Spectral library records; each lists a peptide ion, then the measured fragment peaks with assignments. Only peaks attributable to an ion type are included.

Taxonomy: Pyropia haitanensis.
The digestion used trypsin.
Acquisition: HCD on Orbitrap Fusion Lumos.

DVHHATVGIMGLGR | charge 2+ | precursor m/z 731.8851
175.119 32 y1
345.226 70 y3
352.162 43 b3
624.826 26 y12²⁺
703.400 29 y7
903.516 43 y9
974.558 100 y10
1111.596 81 y11
Confidence: 99%

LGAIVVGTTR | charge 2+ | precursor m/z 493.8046
143.117 16 a2
171.113 38 b2
175.119 20 y1
242.150 45 b3
284.200 15 int. AIV
434.240 39 y4
533.308 49 y5
632.371 100 y6
745.464 26 y7
816.493 17 y8
873.520 42 y9
Confidence: 99%

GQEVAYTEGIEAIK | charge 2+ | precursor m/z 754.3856
129.103 8 y1-H2O
136.076 10 immonium Y
169.060 31 b2-NH3
186.086 62 b2
298.105 18 b3-NH3
300.155 9 int. EVA
315.130 60 b3
331.232 10 y3
397.172 7 b4-NH3
460.276 17 y4
630.379 18 y6
759.422 17 y7
860.474 51 y8
1023.537 71 y9
1094.568 100 y10
1304.665 7 y12-H2O
Confidence: 99%

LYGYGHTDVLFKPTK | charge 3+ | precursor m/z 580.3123
147.112 12 y1
199.107 6 int. PT
248.161 11 y2
249.161 100 a2
276.170 8 int. FK
277.155 15 b2
327.204 12 y3-H2O
328.193 8 y3-NH3
334.178 6 b3
345.215 93 y3
415.173 10 int. GYGH
473.315 15 y4
584.338 6 y10-H2O²⁺
593.343 15 y10²⁺
612.852 13 y11-H2O²⁺
613.339 7 y11-NH3²⁺
620.381 18 y5
621.852 13 y11²⁺
703.385 8 y12²⁺
703.891 10 y12²⁺ isotope
722.886 25 y13-H2O²⁺
731.896 78 y13²⁺
732.393 85 y13²⁺ isotope
804.420 10 y14-H2O²⁺
813.423 41 y14²⁺
832.523 7 y7
947.555 13 y8
1006.458 16 b9
1048.606 28 y9
1119.566 10 b10
1242.701 8 y11
Confidence: 99%

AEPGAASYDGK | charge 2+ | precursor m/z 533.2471
102.054 5 immonium E
127.086 6 int. PG-CO
129.101 8 y1-H2O
147.111 6 y1
155.081 26 int. PG
173.091 35 a2
201.087 17 b2
204.133 27 y2
226.118 17 int. PGA
297.155 11 int. PGAA
319.160 10 y3
384.189 5 int. PGAAS
433.207 100 y9²⁺
482.221 8 y4
569.258 21 y5
640.296 21 y6
711.330 21 y7
750.347 5 y8-H2O
768.351 74 y8
847.396 4 y9-H2O
865.404 50 y9
Confidence: 99%